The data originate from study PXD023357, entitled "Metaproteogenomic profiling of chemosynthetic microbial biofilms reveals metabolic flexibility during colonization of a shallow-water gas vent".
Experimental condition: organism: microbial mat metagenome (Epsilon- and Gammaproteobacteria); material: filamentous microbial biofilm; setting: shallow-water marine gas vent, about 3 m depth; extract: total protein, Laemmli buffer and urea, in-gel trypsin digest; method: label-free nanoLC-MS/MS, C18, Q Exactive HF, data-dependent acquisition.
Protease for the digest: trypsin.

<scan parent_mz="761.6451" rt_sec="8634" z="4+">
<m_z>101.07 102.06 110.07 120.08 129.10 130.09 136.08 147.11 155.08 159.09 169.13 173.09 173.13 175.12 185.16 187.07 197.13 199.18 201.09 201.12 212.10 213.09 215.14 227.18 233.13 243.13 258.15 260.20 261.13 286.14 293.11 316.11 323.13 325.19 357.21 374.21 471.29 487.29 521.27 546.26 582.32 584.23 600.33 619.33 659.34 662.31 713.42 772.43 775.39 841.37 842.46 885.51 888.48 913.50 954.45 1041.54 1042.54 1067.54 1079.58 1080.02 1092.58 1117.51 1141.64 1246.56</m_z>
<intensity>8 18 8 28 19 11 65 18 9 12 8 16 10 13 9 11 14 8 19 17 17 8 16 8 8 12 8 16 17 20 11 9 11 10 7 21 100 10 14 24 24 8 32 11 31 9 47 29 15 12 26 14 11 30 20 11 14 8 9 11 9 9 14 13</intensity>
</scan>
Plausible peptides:
* ADVIM(ox)ILLPDENQKEIYEAEIEPNLK: 99%
Modified residues: oxidation on M5 | Chemical formula: C135H219N31O46S | Monoisotopic mass: 3042.5471 Da | Error: +1.4 ppm | Matched intensity: 72% | Bond coverage: 14 of 25 | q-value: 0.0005 | Order not shown by the fragments: A1-D2, I4-M5, P9-Y17, P23-N24
Fragment matches:
101.07  immonium Q
102.06  immonium E
129.10  y1-18
130.09  y1-17
136.08  immonium Y
147.11  y1
173.09  internal-EA-28
187.07  b2
199.18  internal-IL-28
201.09  internal-EA
212.10  internal-PN
213.09  internal-PD
215.14  internal-EI-28
227.18  internal-IL
233.13  internal-IM(ox)-28
243.13  internal-EI
258.15  a3
260.20  y2
261.13  internal-IM(ox)
286.14  b3
293.11  internal-YE
325.19  internal-PNL
357.21  y6^2+
374.21  internal-IM(ox)I
471.29  y4
487.29  internal-IM(ox)IL
546.26  b5
582.32  y5-18
584.23  internal-PDENQ
600.33  y5
659.34  b6
713.42  y6
772.43  b7
842.46  y7
885.51  b8
913.50  y8
1042.54  y9
1079.58  b10-18
1080.02  y18^2+